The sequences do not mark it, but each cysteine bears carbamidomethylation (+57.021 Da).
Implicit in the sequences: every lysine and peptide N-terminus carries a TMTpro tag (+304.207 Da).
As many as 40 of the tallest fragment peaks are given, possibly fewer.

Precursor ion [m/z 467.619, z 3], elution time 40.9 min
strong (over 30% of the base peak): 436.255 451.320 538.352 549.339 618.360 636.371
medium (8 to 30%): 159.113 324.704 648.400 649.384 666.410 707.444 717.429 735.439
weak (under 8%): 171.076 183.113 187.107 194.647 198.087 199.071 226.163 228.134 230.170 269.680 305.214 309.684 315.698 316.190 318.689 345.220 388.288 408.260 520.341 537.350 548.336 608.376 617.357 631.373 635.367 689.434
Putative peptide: MLSVQSK, probability 0.99
Mods: only the fixed ones; Theoretical neutral mass: 1399.8354 Da; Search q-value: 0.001; Organism: Mus musculus; Precursor neutral mass: 1399.835 Da
Fragment matches: internal-SV-CO = 159.113 | internal-SV = 187.107 | y1++ = 226.163 | internal-VQ = 228.134 | y2++ = 269.680 | intact tag = 305.214 | y3-H2O++ = 324.704 | a1 = 408.260 | b1 = 436.255 | y1 = 451.320 | y2-H2O = 520.341 | y2 = 538.352 | b2 = 549.339 | a3 = 608.376 | b3-H2O = 618.360 | b3 = 636.371 | y3-H2O = 648.400 | y3-NH3 = 649.384 | y3 = 666.410 | a4 = 707.444 | b4-H2O = 717.429 | b4 = 735.439

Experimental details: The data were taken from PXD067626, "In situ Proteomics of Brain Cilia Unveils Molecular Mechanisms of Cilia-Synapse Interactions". The sample under study is from Mus musculus. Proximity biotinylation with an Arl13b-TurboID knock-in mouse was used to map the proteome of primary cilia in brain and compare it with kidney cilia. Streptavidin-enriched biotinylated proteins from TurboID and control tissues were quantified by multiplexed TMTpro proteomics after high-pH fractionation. Sample conditions: extract: streptavidin-enriched biotinylated proteins; fraction: fraction 10. The proteins had been digested by trypsin. Note that fragmentation was by HCD.